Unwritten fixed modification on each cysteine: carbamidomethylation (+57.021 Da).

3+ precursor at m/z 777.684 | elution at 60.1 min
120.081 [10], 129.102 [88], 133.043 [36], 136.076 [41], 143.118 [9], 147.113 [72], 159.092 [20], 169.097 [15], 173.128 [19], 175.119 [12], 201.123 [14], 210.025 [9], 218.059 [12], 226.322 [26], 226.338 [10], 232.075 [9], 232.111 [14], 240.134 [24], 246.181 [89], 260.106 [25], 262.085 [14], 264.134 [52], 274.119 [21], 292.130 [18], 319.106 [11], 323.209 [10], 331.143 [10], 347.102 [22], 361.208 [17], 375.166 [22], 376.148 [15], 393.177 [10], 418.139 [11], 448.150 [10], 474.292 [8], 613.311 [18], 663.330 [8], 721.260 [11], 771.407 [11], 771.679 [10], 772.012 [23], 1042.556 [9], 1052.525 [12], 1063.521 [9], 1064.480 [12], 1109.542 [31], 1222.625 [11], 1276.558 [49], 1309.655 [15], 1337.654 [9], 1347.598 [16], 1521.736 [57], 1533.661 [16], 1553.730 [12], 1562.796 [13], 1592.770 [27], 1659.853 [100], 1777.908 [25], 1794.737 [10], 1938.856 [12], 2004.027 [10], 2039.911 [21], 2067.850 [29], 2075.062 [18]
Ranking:
  QYTCGEAPDYDRSQWLDVK: high, 99%
Chemical formula: C101H147N27O35S
Share of listed intensity explained: 58%
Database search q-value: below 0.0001
Taxon: Rattus norvegicus
Neutral mass: 2330.030 Da
Order taken from the database: Q1-Y2, C4-E6, P8-D9, Y10-W15
Annotated peaks: 147.113 = y1 +K, 246.181 = y2 +V, 361.208 = y3 +D, 474.292 = y4 +L, 1309.655 = y10, 1521.736 = y12 +PD, 1592.770 = y13 +A, 1938.856 = y16 +CGE, 2039.911 = y17 +T, 292.130 = b2 +QY, 393.177 = b3 +T, 129.102 = y1-H2O, 771.407 = y6-NH3, 274.119 = b2-H2O, 375.166 = b3-H2O, 376.148 = b3-NH3, 721.260 = b6-H2O, 2067.850 = b17-H2O, 264.134 = a2, 771.679 = p-H2O+++, 772.012 = p-NH3+++, 169.097 = AP internal, 218.059 = CG internal, 262.085 = TC internal, 319.106 = TCG internal, 347.102 = CGE internal, 418.139 = CGEA internal, 448.150 = TCGE internal, 133.043 = imm(C(cam)), 136.076 = imm(Y), 159.092 = imm(W)

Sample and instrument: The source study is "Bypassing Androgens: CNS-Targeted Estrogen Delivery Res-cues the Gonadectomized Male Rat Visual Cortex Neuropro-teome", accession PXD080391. This one is from Rattus norvegicus. Conditions of this sample: strain: Brown Norway; material: visual cortex. Proteins were proteolysed with trypsin. Spectrometer: Orbitrap Exploris 480.